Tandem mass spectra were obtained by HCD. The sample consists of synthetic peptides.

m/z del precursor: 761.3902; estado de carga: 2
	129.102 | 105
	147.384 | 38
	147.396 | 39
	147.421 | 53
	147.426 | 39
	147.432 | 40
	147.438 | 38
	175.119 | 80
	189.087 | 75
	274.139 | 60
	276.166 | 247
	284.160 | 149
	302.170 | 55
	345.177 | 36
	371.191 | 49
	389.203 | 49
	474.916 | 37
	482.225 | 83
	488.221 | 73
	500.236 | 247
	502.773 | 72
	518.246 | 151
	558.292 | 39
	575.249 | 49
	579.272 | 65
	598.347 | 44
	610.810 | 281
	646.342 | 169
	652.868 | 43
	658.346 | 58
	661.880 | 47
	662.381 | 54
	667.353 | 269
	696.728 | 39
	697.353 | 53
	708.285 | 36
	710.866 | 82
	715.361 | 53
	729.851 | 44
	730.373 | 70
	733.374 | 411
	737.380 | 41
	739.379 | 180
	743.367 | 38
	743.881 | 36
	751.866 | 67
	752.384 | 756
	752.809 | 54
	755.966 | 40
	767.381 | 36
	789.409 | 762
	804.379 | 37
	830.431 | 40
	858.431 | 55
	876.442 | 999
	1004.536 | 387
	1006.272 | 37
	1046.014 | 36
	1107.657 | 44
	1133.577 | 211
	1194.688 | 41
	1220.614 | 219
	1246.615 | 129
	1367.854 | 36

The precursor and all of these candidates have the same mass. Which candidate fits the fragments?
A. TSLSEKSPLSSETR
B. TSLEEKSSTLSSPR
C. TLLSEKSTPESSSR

Candidate A. Matched b and y ions by option: 20 for A, 7 for B and 2 for C.

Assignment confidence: almost certain
What each peak is: {"175.119": "y1", "276.166": "y2", "579.272": "y5", "789.409": "y7", "876.442": "y8", "1004.536": "y9", "502.773": "y9++", "1133.577": "y10", "1220.614": "y11", "610.810": "y11++", "667.353": "y12++", "710.866": "y13++", "189.087": "b2", "302.170": "b3", "389.203": "b4", "518.246": "b5", "646.342": "b6", "733.374": "b7", "830.431": "b8", "1246.615": "b12", "858.431": "y8-H2O", "558.292": "y10-H2O++", "658.346": "y12-H2O++", "284.160": "b3-H2O", "371.191": "b4-H2O", "500.236": "b5-H2O", "715.361": "b7-H2O", "752.384": "prec-H2O++", "345.177": "internal SEK"}